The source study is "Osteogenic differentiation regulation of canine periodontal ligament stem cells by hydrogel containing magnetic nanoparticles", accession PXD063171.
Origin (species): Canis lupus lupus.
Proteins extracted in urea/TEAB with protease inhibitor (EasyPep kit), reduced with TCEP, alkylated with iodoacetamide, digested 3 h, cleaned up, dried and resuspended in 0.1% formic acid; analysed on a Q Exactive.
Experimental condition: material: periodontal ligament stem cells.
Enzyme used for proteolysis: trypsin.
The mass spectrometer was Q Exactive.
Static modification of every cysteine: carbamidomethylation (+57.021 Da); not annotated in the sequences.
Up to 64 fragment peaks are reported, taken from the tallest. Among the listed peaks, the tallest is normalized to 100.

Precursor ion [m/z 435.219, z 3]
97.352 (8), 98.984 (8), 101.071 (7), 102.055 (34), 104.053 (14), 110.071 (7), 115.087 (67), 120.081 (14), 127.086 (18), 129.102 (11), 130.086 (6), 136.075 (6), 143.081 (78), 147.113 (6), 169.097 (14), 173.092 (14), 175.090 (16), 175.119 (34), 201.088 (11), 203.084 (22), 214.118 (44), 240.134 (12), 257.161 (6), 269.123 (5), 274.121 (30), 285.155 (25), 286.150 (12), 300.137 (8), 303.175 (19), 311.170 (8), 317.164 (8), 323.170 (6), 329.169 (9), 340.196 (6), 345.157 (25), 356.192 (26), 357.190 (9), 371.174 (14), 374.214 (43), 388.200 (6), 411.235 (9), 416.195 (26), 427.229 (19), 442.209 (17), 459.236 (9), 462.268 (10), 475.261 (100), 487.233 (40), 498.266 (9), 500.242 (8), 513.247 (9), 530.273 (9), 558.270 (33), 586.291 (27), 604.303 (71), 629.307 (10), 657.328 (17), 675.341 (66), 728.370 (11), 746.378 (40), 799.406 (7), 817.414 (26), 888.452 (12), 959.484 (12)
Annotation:
175.12: y1 +R
303.18: y2 +Q
374.21: y3 +A
475.26: y4 +T
604.30: y5 +E
675.34: y6 +A
746.38: y7 +A
817.41: y8 +A
888.45: y9 +A
959.48: y10 +A
143.08: b2 +AA
214.12: b3 +A
345.16: b4 +M
416.20: b5 +A
487.23: b6 +A
558.27: b7 +A
629.31: b8 +A
286.15: y2-NH3
357.19: y3-NH3
586.29: y5-H2O
657.33: y6-H2O
329.17: y6-H2O++
728.37: y7-H2O
799.41: y8-H2O
115.09: a2
317.16: a4
388.20: a5
459.24: a6
530.27: a7
173.09: internal TA
175.09: internal AM-CO
201.09: internal AE
203.08: internal AM
274.12: internal AAM
285.16: internal AAAA
101.07: imm. Q
102.06: imm. E
104.05: imm. M
Best hit: AAAMAAAAAETAQR 99%
Formula: C52H90N18O19S | Calculated mass: 1302.6350 Da | Intensity explained: 79% | Bond coverage: 12 of 13 | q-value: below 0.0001 | Neutral mass: 1302.635 Da | Residues whose order the peaks leave open: none